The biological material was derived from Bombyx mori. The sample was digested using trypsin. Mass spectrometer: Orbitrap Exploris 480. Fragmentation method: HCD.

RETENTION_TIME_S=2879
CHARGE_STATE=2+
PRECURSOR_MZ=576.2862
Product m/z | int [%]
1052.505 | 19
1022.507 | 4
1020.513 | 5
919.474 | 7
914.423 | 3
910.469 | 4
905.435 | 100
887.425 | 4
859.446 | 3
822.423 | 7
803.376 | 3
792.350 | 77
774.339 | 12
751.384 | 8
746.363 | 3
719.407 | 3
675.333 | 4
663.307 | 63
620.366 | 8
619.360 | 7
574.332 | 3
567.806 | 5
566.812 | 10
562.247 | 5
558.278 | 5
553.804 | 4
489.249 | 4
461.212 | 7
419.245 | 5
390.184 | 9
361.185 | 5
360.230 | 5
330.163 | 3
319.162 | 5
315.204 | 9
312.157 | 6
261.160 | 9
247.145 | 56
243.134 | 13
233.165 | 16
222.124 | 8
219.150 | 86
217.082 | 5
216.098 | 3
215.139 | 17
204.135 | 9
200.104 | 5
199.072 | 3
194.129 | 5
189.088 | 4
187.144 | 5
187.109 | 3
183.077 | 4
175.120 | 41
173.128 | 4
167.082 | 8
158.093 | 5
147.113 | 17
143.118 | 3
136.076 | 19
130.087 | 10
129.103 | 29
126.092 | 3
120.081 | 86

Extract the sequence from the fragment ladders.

Precursor record: m/z 576.2862 | charge 2+ | neutral mass 1150.558 Da.

y ions read from the C-terminal end; the starting point is water plus a proton (19.018):
y1 175.120: +156.102 = R
y? 361.185: +186.065 = a gap that fits W, or A + D, or E + G (order open)
y? 489.249: +128.064 = Q
y? 663.307: +174.058 = perhaps S + S
y? 792.350: +129.043 = E
y? 905.435: +113.085 = L/I
y? 1052.505: +147.070 = F
Delta (MH+ - last y): 99.06 = V

The b ladder begins at 1.007 (a proton) and is read from the N-terminus:
b2 247.145: +246.138 = a gap that fits F + V (order open)
b3 360.230: +113.085 = L/I

Putting the steps together: VFLE<174.058>Q<186.065>R. This is not a full sequence. Read L as L or I.

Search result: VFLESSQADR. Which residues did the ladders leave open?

The gap of 174.058 is SS, calculated 174.064.
The gap of 186.065 is AD, calculated 186.064.
Calculated mass 1150.562 Da; observed 1150.558 Da.

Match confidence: 90%
Peak annotations: y1 +R = 175.12, y3 +AD = 361.19, y4 +Q = 489.25, y6 +SS = 663.31, y7 +E = 792.35, y8 +L = 905.44, y9 +F = 1052.51, b2 +VF = 247.15, b3 +L = 360.23, y1-NH3 = 158.09, y7-H2O = 774.34, y8-H2O = 887.43, a2 = 219.15, internal-ES-CO = 189.09, internal-ES-H2O = 199.07, internal-QA = 200.10, internal-LE-CO = 215.14, internal-SQ = 216.10, internal-ES = 217.08, internal-FL-CO = 233.17, internal-LE = 243.13, internal-FL = 261.16, imm F = 120.08